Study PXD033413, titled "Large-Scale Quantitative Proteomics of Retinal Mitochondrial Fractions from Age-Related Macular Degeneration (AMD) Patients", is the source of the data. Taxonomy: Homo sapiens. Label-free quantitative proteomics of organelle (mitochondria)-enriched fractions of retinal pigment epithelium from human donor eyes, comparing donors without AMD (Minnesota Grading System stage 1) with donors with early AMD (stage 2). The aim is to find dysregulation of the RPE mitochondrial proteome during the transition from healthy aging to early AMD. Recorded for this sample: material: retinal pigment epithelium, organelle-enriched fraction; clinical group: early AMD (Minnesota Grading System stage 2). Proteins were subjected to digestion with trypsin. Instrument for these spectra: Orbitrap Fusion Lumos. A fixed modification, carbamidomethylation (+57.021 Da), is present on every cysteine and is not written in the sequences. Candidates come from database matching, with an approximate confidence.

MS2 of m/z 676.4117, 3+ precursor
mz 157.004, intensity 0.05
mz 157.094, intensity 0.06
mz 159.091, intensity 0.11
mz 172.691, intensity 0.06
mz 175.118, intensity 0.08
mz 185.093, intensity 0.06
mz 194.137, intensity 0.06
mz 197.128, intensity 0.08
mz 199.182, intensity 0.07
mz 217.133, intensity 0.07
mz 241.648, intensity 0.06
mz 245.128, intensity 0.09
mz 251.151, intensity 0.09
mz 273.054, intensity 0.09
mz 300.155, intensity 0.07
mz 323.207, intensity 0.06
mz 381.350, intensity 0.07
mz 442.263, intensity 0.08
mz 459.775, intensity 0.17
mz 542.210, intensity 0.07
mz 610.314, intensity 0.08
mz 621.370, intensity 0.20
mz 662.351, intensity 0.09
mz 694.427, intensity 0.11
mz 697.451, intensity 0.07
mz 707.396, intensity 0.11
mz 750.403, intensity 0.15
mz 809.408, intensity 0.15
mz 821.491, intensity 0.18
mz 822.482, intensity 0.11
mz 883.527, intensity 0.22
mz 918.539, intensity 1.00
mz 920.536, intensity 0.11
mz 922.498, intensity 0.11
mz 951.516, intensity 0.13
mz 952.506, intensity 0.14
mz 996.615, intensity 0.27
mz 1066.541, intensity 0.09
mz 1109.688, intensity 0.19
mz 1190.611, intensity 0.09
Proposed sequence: KKDVILADLLPSLAVYLR
Conf.: 90%
Other contenders: none close
Chemical formula: C95H163N23O25 | Calculated monoisotopic mass: 2026.2190 Da | Precursor error: -2.8 ppm | Intensity explained: 50% | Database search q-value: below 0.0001 | Source protein: Dehydrogenase/reductase SDR family member 7B (DHRS7B, Q6IAN0) | Order taken from the database: K1-L6, A7-D8, S12-L13, A14-L17
Fragment assignments: 918.54: y_8 | 996.62: b_9 | 883.53: b_8 | 621.37: y_5 | 1109.69: b_10 | 821.49: y_7 | 459.78: y_8(2+) | 442.26: b_8(2+) | 175.12: y_1 | 697.45: b_6 | 300.16: internal LAD | 185.09: internal PS